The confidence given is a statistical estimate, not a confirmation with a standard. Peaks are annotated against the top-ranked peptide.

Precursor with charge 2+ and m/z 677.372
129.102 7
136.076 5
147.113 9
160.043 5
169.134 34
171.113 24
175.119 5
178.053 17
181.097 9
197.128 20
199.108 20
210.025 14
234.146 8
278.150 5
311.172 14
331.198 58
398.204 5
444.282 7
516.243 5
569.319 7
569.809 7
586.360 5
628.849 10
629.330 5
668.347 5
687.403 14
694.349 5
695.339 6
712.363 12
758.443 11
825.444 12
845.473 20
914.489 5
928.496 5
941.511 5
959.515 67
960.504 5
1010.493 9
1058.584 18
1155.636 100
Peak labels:
* 1155.636 = y12
* 959.515 = y10
* 331.198 = y3
* 169.134 = PV-CO internal
* 171.113 = a2
* 199.108 = b2
* 845.473 = y9
* 197.128 = PV internal
* 1058.584 = y11
* 311.172 = PVN internal
* 687.403 = y7
* 758.443 = y8
* 628.849 = y13^2+
* 147.113 = y1
* 181.097 = b2-H2O
* 234.146 = y2
* 129.102 = y1-H2O
* 444.282 = y4
* 569.809 = y12-NH3^2+
* 941.511 = y10-H2O
* 586.360 = y6
* 278.150 = b3-H2O
* 398.204 = PVNS internal
Proposed sequence: PTPVNSATAALPSK
P(correct): 0.99
Mods: none
Chemical formula: C59H100N16O20
Matched intensity: 79%
Bonds covered: 12 of 13
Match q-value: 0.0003
Protein's organism: Mus musculus

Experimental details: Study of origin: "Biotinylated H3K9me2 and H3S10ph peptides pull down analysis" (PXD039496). Organism(s): Mus musculus. Mouse spermatogonial stem cells were differentiated in vitro for 48 h by co-culture with testicular somatic cells, and lysates were used for pull-down with biotinylated histone H3 peptides. Unmodified H3, H3K9me2 and H3S10ph peptide baits (three replicates each) were compared to identify modification-specific binding proteins. Protease: trypsin. Measurements were performed with Orbitrap Fusion Lumos as the instrument. Where isotope peaks gave a fragment's charge, it was converted to its singly charged m/z.